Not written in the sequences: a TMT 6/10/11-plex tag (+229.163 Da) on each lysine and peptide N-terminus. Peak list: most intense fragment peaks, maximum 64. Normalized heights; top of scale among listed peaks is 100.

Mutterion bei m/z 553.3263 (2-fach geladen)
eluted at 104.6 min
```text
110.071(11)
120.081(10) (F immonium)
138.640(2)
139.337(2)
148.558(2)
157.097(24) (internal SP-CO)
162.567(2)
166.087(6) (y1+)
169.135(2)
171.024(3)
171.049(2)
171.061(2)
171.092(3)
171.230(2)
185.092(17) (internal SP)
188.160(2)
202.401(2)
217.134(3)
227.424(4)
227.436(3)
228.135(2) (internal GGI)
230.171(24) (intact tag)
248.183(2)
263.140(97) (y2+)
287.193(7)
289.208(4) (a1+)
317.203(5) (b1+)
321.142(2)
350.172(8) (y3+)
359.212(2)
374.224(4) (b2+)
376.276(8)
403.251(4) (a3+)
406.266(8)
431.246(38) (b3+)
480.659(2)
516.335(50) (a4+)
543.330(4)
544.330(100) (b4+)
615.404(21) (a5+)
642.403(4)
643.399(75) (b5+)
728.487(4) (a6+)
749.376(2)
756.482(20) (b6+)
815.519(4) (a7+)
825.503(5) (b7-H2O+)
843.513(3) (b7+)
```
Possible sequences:
#1 SGGIVISPF, probability 99%
Modifications: only the fixed ones
Elemental formula: C49[13C]4H85N10[15N]O14
Monoisotopic mass: 1104.6382 Da
Backbone bonds with an ion: 8 of 8
Protein's organism: Homo sapiens
Measured neutral mass: 1104.638 Da
Termini: one end was not made by the enzyme
Order taken from the database: none

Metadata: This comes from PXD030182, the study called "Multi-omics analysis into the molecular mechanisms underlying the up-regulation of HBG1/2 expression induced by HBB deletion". Sample species: Homo sapiens. Sample conditions: strain: HUDEP2; material: cells; mixed conditions: wild type and HBB knockout. Proteolysis was carried out with trypsin. The mass spectrometer used was LTQ Orbitrap, with HCD as the fragmentation method.